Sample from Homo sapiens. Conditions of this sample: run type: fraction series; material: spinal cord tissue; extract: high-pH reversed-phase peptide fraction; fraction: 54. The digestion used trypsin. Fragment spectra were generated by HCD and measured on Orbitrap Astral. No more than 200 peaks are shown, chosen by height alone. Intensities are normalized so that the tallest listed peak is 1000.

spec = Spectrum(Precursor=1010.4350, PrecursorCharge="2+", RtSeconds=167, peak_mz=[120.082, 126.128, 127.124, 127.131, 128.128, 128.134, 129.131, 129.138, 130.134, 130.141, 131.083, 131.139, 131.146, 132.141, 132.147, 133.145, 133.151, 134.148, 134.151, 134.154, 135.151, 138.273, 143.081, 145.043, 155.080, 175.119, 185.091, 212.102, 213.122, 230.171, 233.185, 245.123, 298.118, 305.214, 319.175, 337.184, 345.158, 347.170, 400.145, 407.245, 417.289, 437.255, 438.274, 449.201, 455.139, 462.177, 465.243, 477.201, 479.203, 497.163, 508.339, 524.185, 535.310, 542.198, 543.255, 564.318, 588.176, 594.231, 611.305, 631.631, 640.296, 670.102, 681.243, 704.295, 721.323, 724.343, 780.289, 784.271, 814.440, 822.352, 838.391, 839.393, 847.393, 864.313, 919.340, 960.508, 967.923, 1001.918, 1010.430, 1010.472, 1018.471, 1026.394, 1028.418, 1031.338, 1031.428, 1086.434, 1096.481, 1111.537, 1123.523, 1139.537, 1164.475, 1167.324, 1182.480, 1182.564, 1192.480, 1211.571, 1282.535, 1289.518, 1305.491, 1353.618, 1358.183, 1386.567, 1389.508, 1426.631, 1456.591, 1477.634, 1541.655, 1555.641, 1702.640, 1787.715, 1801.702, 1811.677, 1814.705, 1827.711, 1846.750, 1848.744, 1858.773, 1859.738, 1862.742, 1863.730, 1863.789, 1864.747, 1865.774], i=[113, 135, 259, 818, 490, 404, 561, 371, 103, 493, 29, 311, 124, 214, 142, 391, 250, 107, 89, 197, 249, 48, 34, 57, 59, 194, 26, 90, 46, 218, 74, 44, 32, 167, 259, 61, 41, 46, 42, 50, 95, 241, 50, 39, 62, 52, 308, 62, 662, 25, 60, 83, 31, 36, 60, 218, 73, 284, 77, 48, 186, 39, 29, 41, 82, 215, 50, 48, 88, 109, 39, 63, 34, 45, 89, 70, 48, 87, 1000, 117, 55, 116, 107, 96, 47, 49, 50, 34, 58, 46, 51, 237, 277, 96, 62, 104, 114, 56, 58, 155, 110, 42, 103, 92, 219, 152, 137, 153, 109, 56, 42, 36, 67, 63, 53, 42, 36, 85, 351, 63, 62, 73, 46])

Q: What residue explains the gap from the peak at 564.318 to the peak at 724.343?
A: Difference 160.025, in line with cysteine (C) with carbamidomethylation (residue mass 160.031).

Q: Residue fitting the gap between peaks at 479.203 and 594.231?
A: That is a gap of 115.028, so it matches aspartate (D) (residue mass 115.027).

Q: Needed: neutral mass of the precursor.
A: 2018.855 Da, i.e. (m/z − 1.00728) × 2.

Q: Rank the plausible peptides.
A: [+304.2071]-C[+57.0215]VC[+57.0215]NPGFTGEDC[+57.0215]GSR
Probability correct: 99%

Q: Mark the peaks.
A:
* 1010.430 = p(2+)
* 127.131 = reporter
* 479.203 = y4
* 129.131 = reporter
* 130.141 = reporter
* 128.128 = reporter
* 128.134 = reporter
* 133.145 = reporter
* 129.138 = reporter
* 131.139 = reporter
* 465.243 = b1
* 594.231 = y5
* 1182.480 = y11
* 319.175 = y3
* 127.124 = reporter
* 133.151 = reporter
* 135.151 = reporter
* 437.255 = a1
* 564.318 = b2
* 724.343 = b3
* 132.141 = reporter
* 134.154 = reporter
* 175.119 = y1
* 305.214 = cleaved tag
* 1555.641 = y14
* 132.147 = reporter
* 1541.655 = b11
* 126.128 = reporter
* 131.146 = reporter
* 120.082 = F immonium
* 134.148 = reporter
* 1028.418 = y9
* 130.134 = reporter
* 1426.631 = b10
* 134.151 = reporter
* 1001.918 = p-NH3(2+)
* 1827.711 = b14-H2O
* 462.177 = y4-NH3
* 1164.475 = y11-H2O
* 780.289 = y7
* 1139.537 = b7
* 864.313 = y8-NH3
* 245.123 = y2-NH3
* 838.391 = b4
* 1111.537 = a7

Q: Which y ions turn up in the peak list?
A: y1, y3, y4, y5, y7, y9, y11 and y14.

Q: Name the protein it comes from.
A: Tenascin-X (TNXB, P22105), residues 512 to 526.

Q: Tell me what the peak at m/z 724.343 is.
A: It is b3 at m/z 724.343: the first 3 residues (CVC), charge 1+.

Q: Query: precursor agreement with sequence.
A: The error is -0.7 ppm, given a calculated m/z of 1010.4357.